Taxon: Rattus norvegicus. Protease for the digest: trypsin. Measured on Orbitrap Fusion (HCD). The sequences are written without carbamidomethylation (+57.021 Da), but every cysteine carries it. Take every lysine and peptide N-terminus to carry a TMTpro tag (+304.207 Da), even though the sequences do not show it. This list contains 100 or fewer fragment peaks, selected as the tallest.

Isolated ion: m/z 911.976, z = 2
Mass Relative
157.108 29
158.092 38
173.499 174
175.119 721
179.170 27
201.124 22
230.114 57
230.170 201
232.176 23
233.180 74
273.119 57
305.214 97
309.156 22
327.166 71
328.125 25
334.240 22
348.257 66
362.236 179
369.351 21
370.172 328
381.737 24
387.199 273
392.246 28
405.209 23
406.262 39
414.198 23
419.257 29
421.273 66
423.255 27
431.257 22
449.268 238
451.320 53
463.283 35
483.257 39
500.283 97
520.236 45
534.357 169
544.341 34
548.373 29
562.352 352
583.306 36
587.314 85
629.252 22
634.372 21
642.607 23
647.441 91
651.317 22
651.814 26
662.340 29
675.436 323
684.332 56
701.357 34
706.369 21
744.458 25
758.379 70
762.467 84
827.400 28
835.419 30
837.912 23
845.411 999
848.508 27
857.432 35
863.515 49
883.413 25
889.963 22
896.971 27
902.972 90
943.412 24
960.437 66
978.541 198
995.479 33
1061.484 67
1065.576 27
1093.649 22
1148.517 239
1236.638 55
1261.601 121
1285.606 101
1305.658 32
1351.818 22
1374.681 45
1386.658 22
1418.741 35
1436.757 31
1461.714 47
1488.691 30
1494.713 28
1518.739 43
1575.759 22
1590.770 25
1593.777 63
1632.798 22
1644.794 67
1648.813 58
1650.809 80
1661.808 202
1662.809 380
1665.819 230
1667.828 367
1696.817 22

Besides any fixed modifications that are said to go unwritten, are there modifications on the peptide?
The answer is no.

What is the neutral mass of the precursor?
Mass (neutral) 1821.937 Da, computed as (m/z − 1.00728) × 2.

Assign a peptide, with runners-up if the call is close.
1. GSLISTDSGNSLPDR	very high, 99%

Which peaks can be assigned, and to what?
- y1-H2O+, 157.108
- y1-NH3+, 158.092
- y1+, 175.119
- internal SL, 201.124
- y2-NH3+, 273.119
- intact tag, 305.214
- a1+, 334.240
- b1+, 362.236
- y3-NH3+, 370.172
- y3+, 387.199
- a2+, 421.273
- b2-H2O+, 431.257
- b2+, 449.268
- y4-NH3+, 483.257
- y4+, 500.283
- a3+, 534.357
- b3-H2O+, 544.341
- b3+, 562.352
- y5+, 587.314
- a4+, 647.441
- b4+, 675.436
- y6-NH3+, 684.332
- y6+, 701.357
- b5-H2O+, 744.458
- y7+, 758.379
- b5+, 762.467
- y8-H2O+, 827.400
- y8+, 845.411
- b6+, 863.515
- parent-H2O++, 902.972
- y9-NH3+, 943.412
- y9+, 960.437
- b7+, 978.541
- y10+, 1061.484
- b8+, 1065.576
- y11+, 1148.517
- b10+, 1236.638
- y12+, 1261.601
- b11-H2O+, 1305.658
- y13+, 1374.681
- b12-H2O+, 1418.741
- b12+, 1436.757
- y14+, 1461.714

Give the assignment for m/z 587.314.
That's y5+ at m/z 587.314, in other words the last 5 residues (SLPDR), charge 1+.